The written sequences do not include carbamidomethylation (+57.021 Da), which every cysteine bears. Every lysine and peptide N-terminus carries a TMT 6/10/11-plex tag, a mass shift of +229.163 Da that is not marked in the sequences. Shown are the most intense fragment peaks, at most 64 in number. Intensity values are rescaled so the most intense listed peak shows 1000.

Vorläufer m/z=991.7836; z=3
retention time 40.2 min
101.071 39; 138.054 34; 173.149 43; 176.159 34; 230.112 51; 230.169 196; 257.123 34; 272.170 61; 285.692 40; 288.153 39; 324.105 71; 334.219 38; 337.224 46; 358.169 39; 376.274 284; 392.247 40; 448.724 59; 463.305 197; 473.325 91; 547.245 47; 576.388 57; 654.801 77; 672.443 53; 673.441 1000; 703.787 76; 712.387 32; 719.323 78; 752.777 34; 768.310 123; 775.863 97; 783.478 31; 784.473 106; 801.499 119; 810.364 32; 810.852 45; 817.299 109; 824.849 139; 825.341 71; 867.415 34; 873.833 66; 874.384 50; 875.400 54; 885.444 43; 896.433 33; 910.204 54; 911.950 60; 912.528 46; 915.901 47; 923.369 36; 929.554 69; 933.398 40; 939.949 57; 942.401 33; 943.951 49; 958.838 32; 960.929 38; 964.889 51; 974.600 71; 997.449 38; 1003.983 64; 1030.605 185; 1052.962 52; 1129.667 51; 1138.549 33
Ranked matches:
  S(+79.97)RGAES(+79.97)DVS(+79.97)EDELVTQQPLSK (0.90)
PTMs: phosphorylation on S1, phosphorylation on S6 and phosphorylation on S9
Molecular formula: C109[13C]8H198N29[15N]2O52P3
Explained intensity: 57%
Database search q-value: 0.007
From protein: Zinc finger CCCH domain-containing protein 13 isoform X1 (zc3h13, A0AC58J6R4)
Location: 1111-1131
Observed mass: 2972.329 Da
Residues the ladder does not order: S1-E5, S6-L13
What each peak is:
101.071,immonium Q
230.112,internal TQ
230.169,whole tag
257.123,internal QQ
337.224,y4^2+
358.169,internal TQQ
376.274,y1
392.247,y5-H2O^2+
463.305,y2
547.245,b8-H3PO4^2+
576.388,y3
673.441,y4
712.387,b5-H3PO4
752.777,b11-H3PO4^2+
784.473,y5-NH3
801.499,y5
810.364,b5
817.299,b12-H3PO4^2+
873.833,b13-H3PO4^2+
912.528,y6-NH3
923.369,b14-H3PO4^2+
929.554,y6
1030.605,y7
1129.667,y8

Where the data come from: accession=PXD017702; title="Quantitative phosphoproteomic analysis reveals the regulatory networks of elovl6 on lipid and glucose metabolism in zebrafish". Material from Danio rerio was analysed. The sample: material: liver; extract: IMAC phosphopeptide enrichment; tmt mix: wild type and elovl6 knockout livers. The protein sample was treated with trypsin for digestion. The measurements used Q Exactive Plus as the mass spectrometer and HCD for fragmentation.